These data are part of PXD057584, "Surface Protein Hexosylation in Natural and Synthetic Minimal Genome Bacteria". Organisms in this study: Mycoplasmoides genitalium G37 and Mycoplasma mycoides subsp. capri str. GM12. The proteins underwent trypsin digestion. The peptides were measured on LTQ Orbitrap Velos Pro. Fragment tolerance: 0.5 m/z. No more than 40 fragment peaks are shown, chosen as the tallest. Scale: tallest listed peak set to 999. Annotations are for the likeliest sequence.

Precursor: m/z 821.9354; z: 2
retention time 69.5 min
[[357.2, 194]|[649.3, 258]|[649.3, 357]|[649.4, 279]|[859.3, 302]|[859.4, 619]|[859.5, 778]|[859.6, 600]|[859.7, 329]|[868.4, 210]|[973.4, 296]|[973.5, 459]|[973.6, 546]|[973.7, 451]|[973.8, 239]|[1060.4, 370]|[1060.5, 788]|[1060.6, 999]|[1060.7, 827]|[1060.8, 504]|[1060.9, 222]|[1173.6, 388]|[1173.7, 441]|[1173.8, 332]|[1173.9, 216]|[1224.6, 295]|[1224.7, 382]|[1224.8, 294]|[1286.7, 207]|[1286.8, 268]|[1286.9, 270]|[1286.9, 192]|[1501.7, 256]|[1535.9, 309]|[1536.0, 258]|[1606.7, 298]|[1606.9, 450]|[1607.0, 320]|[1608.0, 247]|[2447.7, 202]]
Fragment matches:
- 649.3: y(6)
- 859.5: y(8) +PI
- 973.6: y(9) +N
- 1060.6: y(10) +S
- 1173.7: y(11) +L
- 1286.9: y(12) +L
- 357.2: b(3) +DQI
Peptide candidates:
  DQILLSNPISTDQAK - 90%
Modifications: none | Molecular formula: C70H119N19O26 | Monoisotopic mass: 1641.8574 Da | Precursor mass error: -0.7 ppm | Bonds covered: 6 of 14 | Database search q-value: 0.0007 | Source protein: HAD hydrolase, IIB family protein (TS59_0905, A0AAE2EHP2) | Position in protein: 83-97 | Measured neutral mass: 1641.856 Da | Residues the ladder does not order: D1-I3, P8-I9, S10-K15